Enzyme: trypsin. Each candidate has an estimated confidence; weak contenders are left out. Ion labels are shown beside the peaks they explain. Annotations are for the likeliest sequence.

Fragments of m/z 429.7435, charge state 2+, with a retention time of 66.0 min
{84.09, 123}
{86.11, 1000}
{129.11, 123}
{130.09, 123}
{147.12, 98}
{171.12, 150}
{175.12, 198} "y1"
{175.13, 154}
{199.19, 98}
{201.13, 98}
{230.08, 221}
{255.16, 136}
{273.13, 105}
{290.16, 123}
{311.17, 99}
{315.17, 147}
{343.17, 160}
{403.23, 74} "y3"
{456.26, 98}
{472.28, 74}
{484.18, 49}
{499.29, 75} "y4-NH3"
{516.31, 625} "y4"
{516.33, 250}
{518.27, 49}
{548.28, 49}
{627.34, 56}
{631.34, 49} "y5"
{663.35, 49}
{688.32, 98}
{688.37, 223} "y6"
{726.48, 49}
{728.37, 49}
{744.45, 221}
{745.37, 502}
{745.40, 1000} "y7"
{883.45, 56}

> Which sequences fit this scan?
1. IGGDLIDR - confident

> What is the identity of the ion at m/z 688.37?
Peak at m/z 688.37, assigned y6: the last 6 residues (GDLIDR), charge 1+.

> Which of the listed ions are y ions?
y1, y3, y4, y5, y6 and y7.

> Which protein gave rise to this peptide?
2-oxoglutarate synthase subunit alpha (BIZ48_02815, A0A0K9MSJ2, Helicobacter pylori), residues 245 to 252 (not unique: other genes encoding it, 36).

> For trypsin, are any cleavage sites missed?
The peptide contains none.